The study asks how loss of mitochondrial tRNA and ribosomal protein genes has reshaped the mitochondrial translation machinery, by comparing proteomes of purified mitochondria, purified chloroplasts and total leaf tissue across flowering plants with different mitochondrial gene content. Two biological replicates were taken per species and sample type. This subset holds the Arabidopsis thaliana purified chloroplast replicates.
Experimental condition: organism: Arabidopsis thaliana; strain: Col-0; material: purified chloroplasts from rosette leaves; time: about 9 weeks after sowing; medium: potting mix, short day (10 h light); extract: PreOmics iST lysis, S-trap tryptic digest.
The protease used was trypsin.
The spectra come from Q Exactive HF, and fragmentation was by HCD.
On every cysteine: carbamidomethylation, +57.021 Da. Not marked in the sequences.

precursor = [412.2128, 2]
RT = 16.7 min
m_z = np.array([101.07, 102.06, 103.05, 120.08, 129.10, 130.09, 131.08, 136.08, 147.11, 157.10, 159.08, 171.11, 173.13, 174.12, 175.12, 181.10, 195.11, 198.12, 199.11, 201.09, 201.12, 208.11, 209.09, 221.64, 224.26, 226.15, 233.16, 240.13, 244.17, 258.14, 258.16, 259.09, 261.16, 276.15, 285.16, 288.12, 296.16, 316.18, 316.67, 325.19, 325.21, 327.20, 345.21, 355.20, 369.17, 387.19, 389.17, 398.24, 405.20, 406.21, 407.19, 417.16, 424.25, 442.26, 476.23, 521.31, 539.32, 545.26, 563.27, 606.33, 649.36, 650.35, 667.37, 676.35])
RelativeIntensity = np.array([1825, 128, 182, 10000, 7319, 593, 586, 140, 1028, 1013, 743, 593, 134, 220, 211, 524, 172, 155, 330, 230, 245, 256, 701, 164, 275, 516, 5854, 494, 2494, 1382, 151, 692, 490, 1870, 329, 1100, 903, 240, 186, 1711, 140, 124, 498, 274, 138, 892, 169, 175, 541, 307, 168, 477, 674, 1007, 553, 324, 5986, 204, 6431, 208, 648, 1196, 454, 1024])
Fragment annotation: y1 (147.11) | y2 (276.15) | y3 (405.20) | y4 (476.23) | y5 (563.27) | y6 (676.35) | b2 (261.16) | y1-H2O (129.10) | y1-NH3 (130.09) | y2-H2O (258.14) | y3-H2O (387.19) | y5-H2O (545.26) | a2 (233.16) | internal SA-CO (131.08) | internal SA (159.08) | internal IS-CO (173.13) | internal AE (201.09) | internal IS (201.12) | internal EE (259.09) | internal SAE (288.12) | internal SAEE (417.16) | E immonium (102.06) | F immonium (120.08)
Top candidate: FISAEEK
Match confidence: 99%
Could also be: none found
Chemical formula: C37H58N8O13
Theoretical neutral mass: 822.4123 Da
Precursor mass error: -1.6 ppm
Matched intensity: 62%
Cleavages seen: 6 of 6
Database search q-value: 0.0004